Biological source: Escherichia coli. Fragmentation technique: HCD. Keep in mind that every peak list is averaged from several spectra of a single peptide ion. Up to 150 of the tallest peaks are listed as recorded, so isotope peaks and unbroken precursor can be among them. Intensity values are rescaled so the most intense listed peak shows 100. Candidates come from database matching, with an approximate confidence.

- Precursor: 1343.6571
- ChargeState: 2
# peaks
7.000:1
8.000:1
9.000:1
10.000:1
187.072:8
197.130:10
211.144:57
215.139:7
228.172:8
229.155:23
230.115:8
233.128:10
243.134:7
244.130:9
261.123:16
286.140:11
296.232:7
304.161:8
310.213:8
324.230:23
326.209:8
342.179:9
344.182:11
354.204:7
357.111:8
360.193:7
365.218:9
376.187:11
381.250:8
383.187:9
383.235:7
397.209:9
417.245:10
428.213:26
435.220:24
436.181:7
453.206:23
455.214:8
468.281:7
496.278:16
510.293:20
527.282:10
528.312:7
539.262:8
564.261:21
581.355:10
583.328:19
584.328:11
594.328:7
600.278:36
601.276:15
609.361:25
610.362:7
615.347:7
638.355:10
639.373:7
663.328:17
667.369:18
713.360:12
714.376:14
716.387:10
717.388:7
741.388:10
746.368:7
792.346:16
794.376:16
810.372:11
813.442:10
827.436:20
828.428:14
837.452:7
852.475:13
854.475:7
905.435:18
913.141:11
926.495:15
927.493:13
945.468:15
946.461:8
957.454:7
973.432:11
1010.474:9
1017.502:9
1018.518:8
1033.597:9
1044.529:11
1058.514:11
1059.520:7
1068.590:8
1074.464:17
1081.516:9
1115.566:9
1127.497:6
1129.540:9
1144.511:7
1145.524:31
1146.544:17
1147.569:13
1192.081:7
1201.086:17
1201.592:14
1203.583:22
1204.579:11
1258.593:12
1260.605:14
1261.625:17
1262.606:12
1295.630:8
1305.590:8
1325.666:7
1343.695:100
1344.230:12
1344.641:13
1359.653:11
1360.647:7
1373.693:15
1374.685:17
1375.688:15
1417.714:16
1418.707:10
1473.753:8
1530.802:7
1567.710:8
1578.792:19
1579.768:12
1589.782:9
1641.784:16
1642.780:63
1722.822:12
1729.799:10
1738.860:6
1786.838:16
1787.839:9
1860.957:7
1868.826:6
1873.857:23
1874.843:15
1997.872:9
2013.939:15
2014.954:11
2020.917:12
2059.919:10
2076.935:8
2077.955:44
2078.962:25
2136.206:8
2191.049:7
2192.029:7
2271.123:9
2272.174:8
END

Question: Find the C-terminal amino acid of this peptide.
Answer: K, lysine.

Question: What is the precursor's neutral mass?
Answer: Using (m/z − 1.00728) × 2, the mass is 2685.300 Da.

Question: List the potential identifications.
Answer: GEVPLIGFSGSPWTLATYM(+15.99)VEGGSSK 99%

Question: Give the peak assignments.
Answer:
  187.072 b2
  286.140 b3
  310.213 int(VPL)
  324.230 int(PLI)
  360.193 y4-H2O
  381.250 int(PLIG)
  383.187 b4
  435.220 y5
  468.281 a5
  496.278 b5
  528.312 int(PLIGF)
  564.261 y6
  609.361 b6
  610.362 b6 M+1
  615.347 int(PLIGFS)
  663.328 y7
  746.368 y8-CH4SO
  792.346 y8-H2O
  810.372 y8
  813.442 b8
  973.432 y9
  1010.474 y10-CH4SO
  1044.529 b11
  1074.464 y10
  1081.516 y11-CH4SO
  1127.497 y11-H2O
  1145.524 y11
  1146.544 y11 M+1
  1192.081 y23-H2O(2+)
  1201.086 y23(2+)
  1201.592 y23(2+) M+1
  1258.593 y12
  1359.653 y13
  1360.647 y13 M+1
  1578.792 y15-CH4SO
  1642.780 y15
  1722.822 y17-CH4SO
  1729.799 y16
  1786.838 y17
  1787.839 y17 M+1
  1873.857 y18
  1874.843 y18 M+1
  2013.939 y20-CH4SO
  2014.954 y20-CH4SO M+1
  2020.917 y19
  2059.919 y20-H2O
  2077.955 y20
  2078.962 y20 M+1
  2191.049 y21
  2192.029 y21 M+1

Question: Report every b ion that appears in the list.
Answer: b2, b3, b4, b5, b6, b8 and b11.

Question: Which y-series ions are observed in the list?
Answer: y5, y6, y7, y8, y9, y10, y11, y12, y13, y15, y16, y17, y18, y19, y20, y21 and y23.

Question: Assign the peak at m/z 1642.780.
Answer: m/z 1642.780 is y15: the last 15 residues (PWTLATYMVEGGSSK), charge 1+.

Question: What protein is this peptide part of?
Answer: Uroporphyrinogen decarboxylase (hemE, P29680), residues 137 to 162.